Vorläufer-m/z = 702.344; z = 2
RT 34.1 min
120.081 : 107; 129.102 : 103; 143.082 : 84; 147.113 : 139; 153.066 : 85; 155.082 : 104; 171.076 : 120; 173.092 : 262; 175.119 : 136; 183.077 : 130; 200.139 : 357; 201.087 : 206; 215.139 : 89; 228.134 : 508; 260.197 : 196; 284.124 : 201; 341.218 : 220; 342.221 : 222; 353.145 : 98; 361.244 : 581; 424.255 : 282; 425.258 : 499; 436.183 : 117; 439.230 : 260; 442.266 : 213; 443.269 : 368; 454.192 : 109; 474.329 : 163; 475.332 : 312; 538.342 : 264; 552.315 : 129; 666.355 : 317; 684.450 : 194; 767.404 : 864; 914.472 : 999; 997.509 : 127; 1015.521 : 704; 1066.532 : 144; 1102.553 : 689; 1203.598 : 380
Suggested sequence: EATSTFTNITYR [99%]
Intensity explained: 58%; Bonds covered: 9 of 11; Taxon: Homo sapiens; Measured neutral mass: 1402.673 Da
Ion assignments: 120.081 (immonium F); 173.092 (a2); 175.119 (y1); 183.077 (b2-H2O); 200.139 (int. NI-CO); 201.087 (b2); 215.139 (int. IT); 228.134 (int. NI); 284.124 (b3-H2O); 439.230 (y3); 552.315 (y4); 666.355 (y5); 767.404 (y6); 914.472 (y7); 997.509 (y8-H2O); 1015.521 (y8); 1102.553 (y9); 1203.598 (y10)

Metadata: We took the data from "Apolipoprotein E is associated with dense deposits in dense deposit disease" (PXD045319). Sample species: Homo sapiens. Sample details: material: laser-microdissected glomeruli (FFPE kidney biopsy). Protein cleavage by trypsin.